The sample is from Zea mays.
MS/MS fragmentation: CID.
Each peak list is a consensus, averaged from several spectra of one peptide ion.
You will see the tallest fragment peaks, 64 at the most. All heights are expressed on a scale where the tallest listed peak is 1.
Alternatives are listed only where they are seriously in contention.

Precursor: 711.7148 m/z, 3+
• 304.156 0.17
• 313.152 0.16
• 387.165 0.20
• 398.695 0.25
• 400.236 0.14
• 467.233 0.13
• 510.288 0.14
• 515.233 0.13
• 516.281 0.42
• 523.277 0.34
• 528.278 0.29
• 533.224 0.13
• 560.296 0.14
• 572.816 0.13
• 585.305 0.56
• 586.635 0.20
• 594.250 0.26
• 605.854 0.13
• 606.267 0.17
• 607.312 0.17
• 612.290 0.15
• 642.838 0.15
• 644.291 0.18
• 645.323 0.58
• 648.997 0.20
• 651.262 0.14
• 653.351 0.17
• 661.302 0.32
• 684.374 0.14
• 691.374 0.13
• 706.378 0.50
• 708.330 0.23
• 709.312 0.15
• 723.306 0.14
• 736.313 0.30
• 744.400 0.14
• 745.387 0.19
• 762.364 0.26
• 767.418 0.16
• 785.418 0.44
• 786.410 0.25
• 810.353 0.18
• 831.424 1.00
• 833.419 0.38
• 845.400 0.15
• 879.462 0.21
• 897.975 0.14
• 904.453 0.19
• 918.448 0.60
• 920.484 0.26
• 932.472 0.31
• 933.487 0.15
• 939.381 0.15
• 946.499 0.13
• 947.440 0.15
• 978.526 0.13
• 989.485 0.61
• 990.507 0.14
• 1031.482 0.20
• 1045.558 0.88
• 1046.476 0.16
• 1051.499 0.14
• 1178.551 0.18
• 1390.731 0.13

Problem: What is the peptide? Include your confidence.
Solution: AVGIEHVPEIVASSVENVQR
Confidence: firm, 99%

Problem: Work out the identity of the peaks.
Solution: {"y4": 516.281, "y5 +E": 645.323, "y6 +V": 744.400, "y7 +S": 831.424, "y8 +S": 918.448, "y9 +A": 989.485, "b6": 607.312, "b6++": 304.156, "b7 +V": 706.378, "b9 +PE": 932.472, "b10 +I": 1045.558, "b10++": 523.277, "b11++ +V": 572.816, "b8-H2O": 785.418, "b13-H2O++": 642.838, "internal PEIVA": 510.288, "b8-H2O iso1": 786.410, "b9 iso1": 933.487}

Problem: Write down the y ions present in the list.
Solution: y4, y5, y6, y7, y8 and y9.